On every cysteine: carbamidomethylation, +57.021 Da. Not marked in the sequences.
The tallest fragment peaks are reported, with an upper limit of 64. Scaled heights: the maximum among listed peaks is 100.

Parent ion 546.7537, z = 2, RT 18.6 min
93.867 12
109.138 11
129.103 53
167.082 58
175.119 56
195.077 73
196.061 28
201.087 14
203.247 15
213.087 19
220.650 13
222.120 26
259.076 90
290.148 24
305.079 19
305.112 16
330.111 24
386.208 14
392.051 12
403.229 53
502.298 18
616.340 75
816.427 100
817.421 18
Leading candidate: EM(ox)AENVLDR (confidence 0.99)
Modifications: oxidation on M2; Formula: C43H73N13O18S; Monoisotopic mass: 1091.4917 Da; Precursor mass error: +1.0 ppm; Cleavages seen: 6 of 8; Precursor neutral mass: 1091.493 Da; Residues whose order the peaks leave open: E1-M2, A3-E4
Ions assigned: {"816.427": "y(7)", "259.076": "b(2)-H2O", "616.340": "y(5)", "175.119": "y(1)", "403.229": "y(3)", "290.148": "y(2)", "330.111": "b(3)-H2O", "213.087": "b(2)-CH4SO", "502.298": "y(4)", "386.208": "y(3)-NH3", "201.087": "int. AE"}

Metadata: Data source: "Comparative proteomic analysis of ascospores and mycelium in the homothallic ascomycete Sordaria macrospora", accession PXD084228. The sample is from Sordaria macrospora. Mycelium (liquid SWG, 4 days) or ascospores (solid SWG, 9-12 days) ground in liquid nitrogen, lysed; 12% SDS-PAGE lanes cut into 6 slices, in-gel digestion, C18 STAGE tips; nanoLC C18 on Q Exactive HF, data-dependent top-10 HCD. The sample: genotype: wild type; medium: SWG medium. For digestion, trypsin was used. The spectra come from Q Exactive HF, and fragmentation was by HCD.